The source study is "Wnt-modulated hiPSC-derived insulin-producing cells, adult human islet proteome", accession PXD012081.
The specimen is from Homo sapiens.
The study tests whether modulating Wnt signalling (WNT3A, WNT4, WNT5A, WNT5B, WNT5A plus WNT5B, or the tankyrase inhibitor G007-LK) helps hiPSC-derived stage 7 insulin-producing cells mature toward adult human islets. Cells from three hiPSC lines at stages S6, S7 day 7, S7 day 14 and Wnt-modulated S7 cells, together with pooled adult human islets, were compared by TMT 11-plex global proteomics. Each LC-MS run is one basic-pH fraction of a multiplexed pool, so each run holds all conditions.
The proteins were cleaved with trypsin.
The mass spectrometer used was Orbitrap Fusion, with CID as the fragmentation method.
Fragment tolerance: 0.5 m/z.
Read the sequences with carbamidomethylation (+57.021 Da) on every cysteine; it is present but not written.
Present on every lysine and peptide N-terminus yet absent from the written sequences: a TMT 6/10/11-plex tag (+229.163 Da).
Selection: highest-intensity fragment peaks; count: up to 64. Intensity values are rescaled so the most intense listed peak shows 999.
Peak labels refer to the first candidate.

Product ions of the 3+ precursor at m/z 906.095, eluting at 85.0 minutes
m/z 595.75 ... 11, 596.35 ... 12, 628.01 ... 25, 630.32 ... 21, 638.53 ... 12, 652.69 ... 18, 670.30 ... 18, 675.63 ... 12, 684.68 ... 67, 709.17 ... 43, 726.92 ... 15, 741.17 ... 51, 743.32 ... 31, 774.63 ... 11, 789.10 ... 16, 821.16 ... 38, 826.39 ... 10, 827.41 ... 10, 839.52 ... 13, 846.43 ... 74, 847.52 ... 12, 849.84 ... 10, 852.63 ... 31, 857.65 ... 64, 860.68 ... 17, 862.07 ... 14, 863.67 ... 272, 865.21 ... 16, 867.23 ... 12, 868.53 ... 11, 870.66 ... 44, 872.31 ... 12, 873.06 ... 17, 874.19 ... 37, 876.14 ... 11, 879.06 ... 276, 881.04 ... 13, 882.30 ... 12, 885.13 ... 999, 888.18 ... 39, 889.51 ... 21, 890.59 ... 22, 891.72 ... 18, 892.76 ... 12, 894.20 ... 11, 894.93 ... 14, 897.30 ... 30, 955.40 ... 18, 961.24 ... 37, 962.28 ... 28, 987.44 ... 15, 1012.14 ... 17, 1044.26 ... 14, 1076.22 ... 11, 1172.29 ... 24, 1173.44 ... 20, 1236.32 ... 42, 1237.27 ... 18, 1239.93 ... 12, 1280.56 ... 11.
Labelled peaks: 630.32 is y5, 743.32 is y6, 961.24 is y8, 962.28 is y8 M+1
Possible identities:
1. FRECNM(+15.99)GNLICDAM(+15.99)INNNLR | 90%
Modifications: oxidation on M6 and oxidation on M14; Monoisotopic mass: 2715.2552 Da; Matched intensity: 4%; Cleavages seen: 3 of 19; Species: Homo sapiens; Neutral mass: 2715.263 Da